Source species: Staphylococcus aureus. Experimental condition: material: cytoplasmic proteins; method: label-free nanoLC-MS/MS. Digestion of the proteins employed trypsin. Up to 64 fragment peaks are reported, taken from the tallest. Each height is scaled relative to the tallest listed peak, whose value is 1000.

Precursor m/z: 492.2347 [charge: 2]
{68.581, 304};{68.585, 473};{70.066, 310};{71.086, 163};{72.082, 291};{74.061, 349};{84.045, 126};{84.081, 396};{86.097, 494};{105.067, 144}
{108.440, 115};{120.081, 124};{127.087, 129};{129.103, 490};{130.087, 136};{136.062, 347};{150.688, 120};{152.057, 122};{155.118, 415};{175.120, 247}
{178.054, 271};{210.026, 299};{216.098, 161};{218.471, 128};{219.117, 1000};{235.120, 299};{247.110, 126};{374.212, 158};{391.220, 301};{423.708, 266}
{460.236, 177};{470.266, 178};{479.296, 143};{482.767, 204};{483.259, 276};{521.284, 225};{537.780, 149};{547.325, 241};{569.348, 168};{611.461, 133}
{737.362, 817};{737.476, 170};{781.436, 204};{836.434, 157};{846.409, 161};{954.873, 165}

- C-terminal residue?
  Residue: arginine (R).

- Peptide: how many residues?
  A total of 8 residues.

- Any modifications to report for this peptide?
  Yes, oxidation on M1.

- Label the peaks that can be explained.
  175.120 (y1 +R) | 374.212 (y3 +AQ) | 521.284 (y4 +F) | 737.362 (y6 +SE) | 836.434 (y7 +V) | 247.110 (b2 +M(ox)V) | 219.117 (a2) | 460.236 (precursor-CH4SO²⁺) | 72.082 (immonium V) | 84.045 (immonium E-H2O) | 120.081 (immonium F)

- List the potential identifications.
  M(ox)VSEFAQR
Estimated confidence: 99%

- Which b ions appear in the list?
  b2.

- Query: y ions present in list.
  y1, y3, y4, y6 and y7.